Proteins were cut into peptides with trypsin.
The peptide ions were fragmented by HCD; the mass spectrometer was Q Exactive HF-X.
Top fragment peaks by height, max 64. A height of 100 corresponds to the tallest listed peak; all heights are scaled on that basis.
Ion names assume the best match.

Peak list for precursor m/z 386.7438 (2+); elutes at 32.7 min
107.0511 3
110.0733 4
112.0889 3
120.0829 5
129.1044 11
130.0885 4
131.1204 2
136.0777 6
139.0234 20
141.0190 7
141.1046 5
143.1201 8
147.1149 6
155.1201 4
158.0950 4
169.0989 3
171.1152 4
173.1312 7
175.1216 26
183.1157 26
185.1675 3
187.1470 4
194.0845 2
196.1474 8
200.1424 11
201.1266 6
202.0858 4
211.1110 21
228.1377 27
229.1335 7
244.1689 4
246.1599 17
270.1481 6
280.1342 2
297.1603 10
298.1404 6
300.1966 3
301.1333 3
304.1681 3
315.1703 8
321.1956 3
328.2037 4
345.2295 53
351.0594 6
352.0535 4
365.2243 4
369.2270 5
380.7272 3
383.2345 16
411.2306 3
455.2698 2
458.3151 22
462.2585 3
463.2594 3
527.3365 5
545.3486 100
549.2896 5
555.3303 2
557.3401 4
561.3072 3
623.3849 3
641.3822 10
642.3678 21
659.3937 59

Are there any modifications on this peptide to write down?
The answer is no.

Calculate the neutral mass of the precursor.
The expression (m/z − 1.00728) × 2 evaluates to 771.473 Da.

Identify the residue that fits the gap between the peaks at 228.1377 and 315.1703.
Between the peaks lies a gap of 87.0326, matching serine (S), for which the residue mass is 87.0320.

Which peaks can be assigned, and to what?
- y1 +R, 175.1216
- y2 +A, 246.1599
- y3 +V, 345.2295
- y4 +L, 458.3151
- y5 +S, 545.3486
- y6 +N, 659.3937
- b2 +LN, 228.1377
- b3 +S, 315.1703
- y1-NH3, 158.0950
- y2-NH3, 229.1335
- y3-NH3, 328.2037
- y5-H2O, 527.3365
- y6-H2O, 641.3822
- y6-NH3, 642.3678
- y6-H2O²⁺, 321.1956
- b2-NH3, 211.1110
- b3-H2O, 297.1603
- b3-NH3, 298.1404
- b4-NH3, 411.2306
- a2, 200.1424
- int VA-CO, 143.1201
- int VA, 171.1152
- int SL-CO, 173.1312
- int SL-H2O, 183.1157
- int SL, 201.1266
- int NS, 202.0858
- int SLV, 300.1966
- Imm-R-NH3, 112.0889

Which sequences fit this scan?
1. LNSLVAR (confidence 99%)

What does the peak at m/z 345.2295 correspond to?
Assignment for m/z 345.2295: y3, i.e. the last 3 residues (VAR), charge 1+.

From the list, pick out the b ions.
b2 and b3.